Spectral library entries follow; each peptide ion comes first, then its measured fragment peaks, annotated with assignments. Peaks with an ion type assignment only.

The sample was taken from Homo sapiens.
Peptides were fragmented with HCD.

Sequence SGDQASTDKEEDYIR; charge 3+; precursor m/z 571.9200
<pre>
1. 136.076 : 100 <immonium Y>
2. 824.378 : 50 <y6>
3. 175.119 : 45 <y1>
4. 451.266 : 39 <y3>
5. 145.061 : 30 <b2>
6. 695.335 : 26 <y5>
7. 952.480 : 24 <y7>
8. 566.293 : 23 <y4>
9. 260.088 : 23 <b3>
10. 244.092 : 16 <int(DQ)>
11. 1168.551 : 14 <y9>
12. 1067.503 : 12 <y8>
13. 476.738 : 10 <y7++>
14. 806.367 : 10 <y6-H2O>
15. 158.092 : 10 <y1-NH3>
16. 628.292 : 9 <y10++>
17. 719.330 : 9 <y12-NH3++>
18. 244.129 : 6 <int(DK)>
19. 288.202 : 5 <y2>
20. 242.076 : 5 <b3-H2O>
21. 1255.580 : 5 <y10>
22. 1326.622 : 5 <y11>
23. 173.055 : 4 <int(GD)>
24. 127.050 : 4 <b2-H2O>
</pre>
Est. probability: 90%

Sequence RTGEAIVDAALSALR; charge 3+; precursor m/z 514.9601
<pre>
1. 628.346 : 100 <b6>
2. 446.275 : 75 <y4>
3. 559.361 : 66 <y5>
4. 816.463 : 53 <y8>
5. 842.443 : 45 <b8>
6. 630.401 : 45 <y6>
7. 701.435 : 29 <y7>
8. 600.351 : 27 <a6>
9. 984.518 : 25 <b10>
10. 215.104 : 20 <int(VD)>
11. 359.243 : 18 <y3>
12. 913.480 : 15 <b9>
13. 727.414 : 14 <b7>
14. 175.120 : 13 <y1>
15. 915.532 : 13 <y9>
16. 444.223 : 12 <b4>
17. 421.725 : 10 <b8++>
18. 699.420 : 8 <a7>
19. 457.245 : 8 <b9++>
20. 364.211 : 8 <b7++>
21. 187.073 : 6 <int(GE)>
22. 159.078 : 6 <int(TG)>
23. 314.677 : 6 <b6++>
24. 258.111 : 5 <int(GEA)>
25. 288.205 : 5 <y2>
26. 271.178 : 5 <y2-NH3>
27. 286.142 : 5 <int(VDA)>
28. 157.135 : 5 <int(AI-CO)>
29. 956.522 : 5 <a10>
30. 429.246 : 3 <y4-NH3>
31. 185.130 : 3 <int(AI)>
32. 798.456 : 3 <y8-H2O>
33. 966.507 : 3 <b10-H2O>
34. 328.189 : 3 <int(IVD)>
35. 492.764 : 3 <b10++>
36. 541.351 : 2 <y5-H2O>
37. 610.336 : 2 <b6-H2O>
38. 280.183 : 2 <y5++>
39. 342.217 : 2 <y3-NH3>
40. 187.109 : 2 <int(VD-CO)>
41. 158.094 : 2 <b3++>
42. 272.160 : 2 <int(ALS)>
43. 254.152 : 2 <int(ALS-H2O)>
</pre>
Est. probability: 99%

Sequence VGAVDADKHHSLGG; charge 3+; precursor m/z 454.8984
<pre>
1. 632.311 : 100 <y13++>
2. 568.282 : 26 <y11++>
3. 518.748 : 23 <y10++>
4. 604.301 : 23 <y12++ iso1>
5. 157.098 : 19 <b2>
6. 623.305 : 18 <y13-H2O++>
7. 603.800 : 16 <y12++>
8. 1036.492 : 15 <y10>
9. 228.136 : 13 <b3>
10. 509.742 : 12 <y10-H2O++>
11. 461.233 : 10 <y9++>
12. 607.299 : 9 <y6>
13. 921.463 : 8 <y9>
14. 470.239 : 8 <y5>
15. 129.104 : 8 <a2>
16. 368.200 : 7 <y7++>
17. 452.229 : 7 <y5-H2O>
18. 143.119 : 7 <int(AV-CO)>
19. 595.295 : 7 <y12-H2O++ iso1>
20. 594.795 : 7 <y12-H2O++>
21. 735.393 : 7 <y7>
22. 201.124 : 6 <int(SL)>
23. 904.440 : 6 <y9-NH3>
24. 171.114 : 6 <int(AV)>
25. 850.424 : 6 <y8>
26. 343.164 : 6 <int(GAVD)>
27. 183.114 : 6 <int(SL-H2O)>
28. 215.104 : 5 <int(VD)>
29. 110.073 : 5 <immonium H>
30. 452.721 : 5 <y9-NH3++>
31. 286.142 : 3 <int(AVD)>
32. 1018.479 : 3 <y10-H2O>
33. 333.179 : 3 <y4>
34. 559.277 : 3 <b11++>
35. 133.062 : 2 <y2>
36. 718.366 : 2 <y7-NH3>
37. 173.130 : 2 <int(SL-CO)>
38. 275.126 : 2 <int(HH)>
39. 589.291 : 2 <y6-H2O>
40. 129.067 : 2 <int(GA)>
41. 401.169 : 2 <int(VDAD)>
42. 246.148 : 2 <y3>
</pre>
Est. probability: 99%